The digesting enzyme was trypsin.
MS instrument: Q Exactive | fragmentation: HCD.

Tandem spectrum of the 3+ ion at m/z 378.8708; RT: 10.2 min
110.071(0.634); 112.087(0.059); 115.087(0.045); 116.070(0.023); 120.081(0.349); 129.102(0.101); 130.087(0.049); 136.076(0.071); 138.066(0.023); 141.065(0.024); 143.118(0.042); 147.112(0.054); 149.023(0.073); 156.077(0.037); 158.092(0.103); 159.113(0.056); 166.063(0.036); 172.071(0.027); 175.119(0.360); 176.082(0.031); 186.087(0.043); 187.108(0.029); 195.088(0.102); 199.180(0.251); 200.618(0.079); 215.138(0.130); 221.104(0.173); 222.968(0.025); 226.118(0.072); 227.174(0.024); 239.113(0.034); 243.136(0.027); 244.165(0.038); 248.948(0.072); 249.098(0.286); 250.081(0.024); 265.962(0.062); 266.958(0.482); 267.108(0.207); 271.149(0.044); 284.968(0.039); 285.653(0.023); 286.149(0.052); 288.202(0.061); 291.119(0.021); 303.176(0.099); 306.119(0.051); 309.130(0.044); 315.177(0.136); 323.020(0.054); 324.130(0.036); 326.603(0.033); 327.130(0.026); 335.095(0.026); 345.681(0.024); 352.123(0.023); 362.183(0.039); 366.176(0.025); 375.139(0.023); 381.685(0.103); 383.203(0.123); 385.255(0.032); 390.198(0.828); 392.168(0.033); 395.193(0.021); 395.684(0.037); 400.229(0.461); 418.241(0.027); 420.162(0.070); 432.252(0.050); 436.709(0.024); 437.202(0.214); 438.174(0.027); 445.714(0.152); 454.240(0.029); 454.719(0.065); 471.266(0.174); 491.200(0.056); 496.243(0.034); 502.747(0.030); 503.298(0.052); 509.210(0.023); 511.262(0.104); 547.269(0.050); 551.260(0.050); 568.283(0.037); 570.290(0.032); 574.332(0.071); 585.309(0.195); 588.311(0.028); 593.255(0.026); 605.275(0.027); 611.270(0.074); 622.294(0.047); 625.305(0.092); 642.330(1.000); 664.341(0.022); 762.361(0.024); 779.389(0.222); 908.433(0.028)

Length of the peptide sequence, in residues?
Length: 10 residues.

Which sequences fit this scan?
IIEHGNAPQR (99%)

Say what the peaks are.
* 642.330 = y6
* 390.198 = y7(2+)
* 110.071 = H immonium
* 400.229 = y3
* 175.119 = y1
* 249.098 = EH-H2O internal
* 199.180 = a2
* 779.389 = y7
* 267.108 = EH internal
* 585.309 = y5
* 471.266 = y4
* 445.714 = y8-H2O(2+)
* 383.203 = y3-NH3
* 511.262 = y9(2+)
* 158.092 = y1-NH3
* 381.685 = y7-NH3(2+)
* 195.088 = HG internal
* 303.176 = y2
* 625.305 = y6-NH3
* 200.618 = y3(2+)
* 226.118 = PQ internal
* 454.719 = y8(2+)
* 112.087 = R-NH3 immonium
* 286.149 = y2-NH3
* 306.119 = EHG-H2O internal
* 309.130 = HGN internal
* 186.087 = NA internal
* 568.283 = y5-NH3
* 324.130 = EHG internal
* 239.113 = EH-CO internal
* 502.747 = y9-NH3(2+)
* 454.240 = y4-NH3
* 908.433 = y8
* 172.071 = GN internal
* 438.174 = EHGN internal
* 762.361 = y7-NH3
* 227.174 = b2
* 664.341 = b6

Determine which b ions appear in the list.
b2 and b6.

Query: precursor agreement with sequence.
theoretical_mz=378.8720; error=-3.2 ppm.